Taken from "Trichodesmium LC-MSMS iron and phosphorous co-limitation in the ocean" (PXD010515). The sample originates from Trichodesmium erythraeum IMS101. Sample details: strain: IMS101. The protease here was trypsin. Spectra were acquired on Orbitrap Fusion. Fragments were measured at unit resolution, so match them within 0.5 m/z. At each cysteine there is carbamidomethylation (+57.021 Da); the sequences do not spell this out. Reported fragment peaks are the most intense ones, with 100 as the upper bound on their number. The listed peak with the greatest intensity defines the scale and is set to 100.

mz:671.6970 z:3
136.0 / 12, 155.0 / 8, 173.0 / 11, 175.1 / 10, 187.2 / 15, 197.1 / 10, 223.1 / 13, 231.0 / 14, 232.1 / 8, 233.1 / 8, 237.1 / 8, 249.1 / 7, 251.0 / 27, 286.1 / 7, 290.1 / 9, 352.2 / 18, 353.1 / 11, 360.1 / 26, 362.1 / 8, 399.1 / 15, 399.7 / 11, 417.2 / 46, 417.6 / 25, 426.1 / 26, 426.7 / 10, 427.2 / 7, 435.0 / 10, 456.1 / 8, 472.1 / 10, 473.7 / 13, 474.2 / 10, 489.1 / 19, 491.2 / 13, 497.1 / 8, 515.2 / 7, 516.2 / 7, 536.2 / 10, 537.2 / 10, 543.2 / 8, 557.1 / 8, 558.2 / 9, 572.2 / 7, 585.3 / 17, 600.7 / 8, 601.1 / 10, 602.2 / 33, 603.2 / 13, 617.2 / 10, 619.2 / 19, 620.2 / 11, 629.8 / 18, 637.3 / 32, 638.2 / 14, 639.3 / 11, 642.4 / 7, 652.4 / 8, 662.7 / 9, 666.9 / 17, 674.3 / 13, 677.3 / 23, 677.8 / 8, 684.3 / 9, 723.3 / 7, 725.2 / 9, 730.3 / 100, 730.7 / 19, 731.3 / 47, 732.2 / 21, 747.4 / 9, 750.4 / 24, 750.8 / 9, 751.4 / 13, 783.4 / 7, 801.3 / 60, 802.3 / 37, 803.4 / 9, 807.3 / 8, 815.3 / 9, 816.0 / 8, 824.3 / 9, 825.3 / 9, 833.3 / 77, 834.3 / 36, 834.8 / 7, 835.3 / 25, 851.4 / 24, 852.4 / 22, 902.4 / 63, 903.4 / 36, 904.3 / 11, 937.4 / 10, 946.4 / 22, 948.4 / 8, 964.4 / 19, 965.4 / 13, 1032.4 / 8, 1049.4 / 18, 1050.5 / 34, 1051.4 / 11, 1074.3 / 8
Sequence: HLTPSTITLFTAGALEQGR
Confidence in the match: 99%
Formula: C89H145N25O28; Error: +0.0 ppm; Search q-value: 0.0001; Protein's organism: Trichodesmium erythraeum; Observed mass: 2012.069 Da; Order not shown by the fragments: H1-L2, T3-S5, G13-A14, Q17-G18
Interpreted peaks: 730.3 y7 | 833.3 b8-H2O | 902.4 y9 | 801.3 y8 | 802.3 y8 M+1 | 834.3 b8-H2O M+1 | 903.4 y9 M+1 | 602.2 y5 | 637.3 b6 | 251.0 b2 | 426.1 b8 2+ | 360.1 y3 | 851.4 b8 | 750.4 b7 | 489.1 y4 | 964.4 b9 | 619.2 b6-H2O | 1049.4 y10 | 638.2 b6 M+1 | 965.4 b9 M+1 | 603.2 y5 M+1 | 223.1 a2 | 536.2 b5 | 472.1 y4-NH3 | 175.1 y1 | 1032.4 y10-NH3 | 642.4 b12 2+ | 516.2 y10-H2O 2+